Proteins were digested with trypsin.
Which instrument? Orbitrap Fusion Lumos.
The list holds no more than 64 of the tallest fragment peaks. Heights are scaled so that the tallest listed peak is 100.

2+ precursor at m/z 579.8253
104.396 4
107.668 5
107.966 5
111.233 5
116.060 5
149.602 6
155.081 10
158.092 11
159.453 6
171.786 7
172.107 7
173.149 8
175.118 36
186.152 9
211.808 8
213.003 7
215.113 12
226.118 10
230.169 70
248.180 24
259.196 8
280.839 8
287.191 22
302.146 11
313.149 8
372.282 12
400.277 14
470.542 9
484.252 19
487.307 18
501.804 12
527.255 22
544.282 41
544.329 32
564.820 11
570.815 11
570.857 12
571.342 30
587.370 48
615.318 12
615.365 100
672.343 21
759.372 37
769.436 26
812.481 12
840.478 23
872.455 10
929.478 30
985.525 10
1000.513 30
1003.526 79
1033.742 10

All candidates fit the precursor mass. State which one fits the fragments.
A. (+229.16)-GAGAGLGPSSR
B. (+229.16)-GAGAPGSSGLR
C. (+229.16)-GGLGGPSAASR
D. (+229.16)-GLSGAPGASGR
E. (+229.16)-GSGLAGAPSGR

(+229.16)-GLSGAPGASGR, listed as D.

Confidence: confident, 99%
Explained peaks: {"internal PG": 155.081, "y1-NH3": 158.092, "y1": 175.118, "y2-NH3": 215.113, "internal GAP": 226.118, "tag ion": 230.169, "a1": 259.196, "b1": 287.191, "y3-NH3": 302.146, "internal SGAP": 313.149, "a2": 372.282, "b2": 400.277, "b3": 487.307, "y6-NH3": 527.255, "y6": 544.282, "b4": 544.329, "p-H2O 2+": 570.815, "a5": 587.370, "y7": 615.318, "b5": 615.365, "y8": 672.343, "y9": 759.372, "b7": 769.436, "a8": 812.481, "b8": 840.478, "y10": 872.455}